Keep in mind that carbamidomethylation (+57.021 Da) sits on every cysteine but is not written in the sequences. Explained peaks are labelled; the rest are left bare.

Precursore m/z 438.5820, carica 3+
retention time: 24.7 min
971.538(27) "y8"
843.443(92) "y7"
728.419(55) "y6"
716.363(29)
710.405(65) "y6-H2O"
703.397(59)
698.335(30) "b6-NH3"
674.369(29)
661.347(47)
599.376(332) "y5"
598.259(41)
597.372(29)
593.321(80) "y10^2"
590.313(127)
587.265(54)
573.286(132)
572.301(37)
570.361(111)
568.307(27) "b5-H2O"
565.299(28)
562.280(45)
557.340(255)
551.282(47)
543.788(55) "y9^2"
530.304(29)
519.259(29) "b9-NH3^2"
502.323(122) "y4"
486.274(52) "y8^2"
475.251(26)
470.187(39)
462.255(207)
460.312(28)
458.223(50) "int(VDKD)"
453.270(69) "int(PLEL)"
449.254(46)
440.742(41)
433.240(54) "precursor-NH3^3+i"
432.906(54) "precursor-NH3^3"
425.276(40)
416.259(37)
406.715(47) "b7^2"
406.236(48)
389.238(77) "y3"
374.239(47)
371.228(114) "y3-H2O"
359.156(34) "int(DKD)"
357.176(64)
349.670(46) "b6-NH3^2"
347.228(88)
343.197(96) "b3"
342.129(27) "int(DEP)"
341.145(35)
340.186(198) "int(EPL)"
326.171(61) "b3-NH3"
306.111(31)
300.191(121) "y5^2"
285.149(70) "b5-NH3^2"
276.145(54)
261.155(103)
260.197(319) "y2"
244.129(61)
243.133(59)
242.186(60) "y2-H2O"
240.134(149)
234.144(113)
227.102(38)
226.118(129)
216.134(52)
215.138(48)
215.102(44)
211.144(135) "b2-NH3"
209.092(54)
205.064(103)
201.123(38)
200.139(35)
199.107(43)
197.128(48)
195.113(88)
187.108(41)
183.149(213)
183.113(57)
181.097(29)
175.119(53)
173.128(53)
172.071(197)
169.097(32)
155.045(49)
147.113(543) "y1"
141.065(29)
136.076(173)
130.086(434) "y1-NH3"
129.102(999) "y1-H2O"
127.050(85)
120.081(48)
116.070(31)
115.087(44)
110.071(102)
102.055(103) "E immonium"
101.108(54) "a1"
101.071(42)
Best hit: KVDKDEPLELK
Estimated confidence: almost certain
Calculated monoisotopic mass: 1312.7238 Da; Backbone bonds with an ion: 10 of 10; Precursor neutral mass: 1312.724 Da; Order taken from the database: none

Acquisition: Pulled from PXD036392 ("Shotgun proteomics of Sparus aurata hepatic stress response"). Taxonomy: Sparus aurata. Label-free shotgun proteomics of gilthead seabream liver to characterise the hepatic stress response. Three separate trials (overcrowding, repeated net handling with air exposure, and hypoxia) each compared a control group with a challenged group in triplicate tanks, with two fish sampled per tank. The sample: material: liver; trial: overcrowding; time: 54 days. Proteins were cut into peptides with trypsin. Instrument: Q Exactive.